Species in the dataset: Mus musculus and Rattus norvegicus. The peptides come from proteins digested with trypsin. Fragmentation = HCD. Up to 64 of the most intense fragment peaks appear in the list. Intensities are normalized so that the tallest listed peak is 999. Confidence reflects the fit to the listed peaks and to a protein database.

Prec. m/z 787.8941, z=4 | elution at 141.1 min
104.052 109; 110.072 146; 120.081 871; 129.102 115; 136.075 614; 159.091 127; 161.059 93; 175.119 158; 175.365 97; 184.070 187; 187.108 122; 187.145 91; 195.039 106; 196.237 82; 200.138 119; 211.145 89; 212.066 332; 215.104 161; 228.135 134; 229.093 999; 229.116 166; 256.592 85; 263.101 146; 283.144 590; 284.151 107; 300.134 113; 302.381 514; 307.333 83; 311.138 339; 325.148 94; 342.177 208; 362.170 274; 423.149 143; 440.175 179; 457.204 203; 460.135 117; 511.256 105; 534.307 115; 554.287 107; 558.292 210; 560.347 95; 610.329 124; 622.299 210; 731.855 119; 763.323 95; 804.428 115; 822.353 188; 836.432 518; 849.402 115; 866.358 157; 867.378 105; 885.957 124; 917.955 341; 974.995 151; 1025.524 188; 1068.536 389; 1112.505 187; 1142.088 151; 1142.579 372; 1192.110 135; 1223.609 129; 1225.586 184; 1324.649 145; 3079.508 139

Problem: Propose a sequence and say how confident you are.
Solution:
#1 NNIDVFYFSTLYPLHVLFVEDGKM(ox)DR (prob. 99%)

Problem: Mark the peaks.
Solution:
- 104.052: M immonium
- 110.072: H immonium
- 120.081: F immonium
- 136.075: Y immonium
- 175.119: y1
- 187.108: int. DV-CO
- 200.138: int. NI-CO
- 211.145: int. PL
- 212.066: b2-NH3
- 215.104: int. DV
- 228.135: int. NI
- 229.093: b2
- 229.116: int. ID
- 283.144: y4++
- 311.138: int. FY
- 325.148: b3-NH3
- 342.177: b3
- 362.170: int. DVF
- 440.175: b4-NH3
- 457.204: b4
- 558.292: y5-CH4SO
- 560.347: int. PLHVL
- 622.299: y5
- 804.428: y14-CH4SO++
- 836.432: y14++
- 866.358: y7
- 885.957: y15-CH4SO++
- 917.955: y15++
- 1068.536: y18++
- 1112.505: y9
- 1142.088: b19++
- 1142.579: b19++ iso1
- 1223.609: y20++
- 1225.586: y10
- 1324.649: y11

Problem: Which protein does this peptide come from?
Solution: AP-1 complex subunit beta-1 (Ap1b1, O35643, Mus musculus), residues 815 to 840; number of other genes with the same peptide: 1.

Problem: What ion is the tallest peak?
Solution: m/z 229.093, ion b2, the first 2 residues (NN), charge 1+.

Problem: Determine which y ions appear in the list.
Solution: y1, y4, y5, y7, y9, y10, y11, y14, y15, y18 and y20.

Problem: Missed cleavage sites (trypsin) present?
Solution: After K23; 1 in total.